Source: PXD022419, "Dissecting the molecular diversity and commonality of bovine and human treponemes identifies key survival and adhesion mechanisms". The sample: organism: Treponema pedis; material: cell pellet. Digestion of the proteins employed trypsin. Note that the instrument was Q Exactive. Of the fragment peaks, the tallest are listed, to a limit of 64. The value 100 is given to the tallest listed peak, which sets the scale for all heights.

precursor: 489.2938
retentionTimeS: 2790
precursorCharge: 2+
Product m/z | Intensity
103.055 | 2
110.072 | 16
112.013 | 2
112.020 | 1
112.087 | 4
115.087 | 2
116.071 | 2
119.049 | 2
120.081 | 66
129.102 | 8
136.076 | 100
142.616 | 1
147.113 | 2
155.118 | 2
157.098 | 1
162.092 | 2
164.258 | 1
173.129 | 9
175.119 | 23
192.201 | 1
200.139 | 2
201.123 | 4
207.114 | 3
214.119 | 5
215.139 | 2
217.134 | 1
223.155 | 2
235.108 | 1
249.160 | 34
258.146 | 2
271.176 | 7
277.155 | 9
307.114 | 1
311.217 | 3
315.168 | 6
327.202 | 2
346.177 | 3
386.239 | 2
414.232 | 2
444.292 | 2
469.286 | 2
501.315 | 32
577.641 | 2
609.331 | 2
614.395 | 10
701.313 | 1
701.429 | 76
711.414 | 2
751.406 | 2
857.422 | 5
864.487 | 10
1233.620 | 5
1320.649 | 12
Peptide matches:
1. LYSLGGVLR (confidence 0.99)
Modifications: none
Formula: C45H76N12O12
Precursor mass error: +2.5 ppm
Matched intensity: 69%
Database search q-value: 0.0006
From protein: Lipoprotein (TPE_2684, S6A588)
Protein positions: 329-337
Residues the ladder does not order: G6-L8
Fragment assignments: immonium R-NH3 = 112.087, GV-CO internal = 129.102, immonium Y = 136.076, GV internal = 157.098, SL-CO internal = 173.129, y(1) = 175.119, SL internal = 201.123, GGV internal = 214.119, a(2) = 249.160, SLG internal = 258.146, y(2)-NH3 = 271.176, b(2) = 277.155, SLGG internal = 315.168, LGGV internal = 327.202, b(3)-H2O = 346.177, y(4) = 444.292, y(5) = 501.315, y(6) = 614.395, y(7) = 701.429, y(8) = 864.487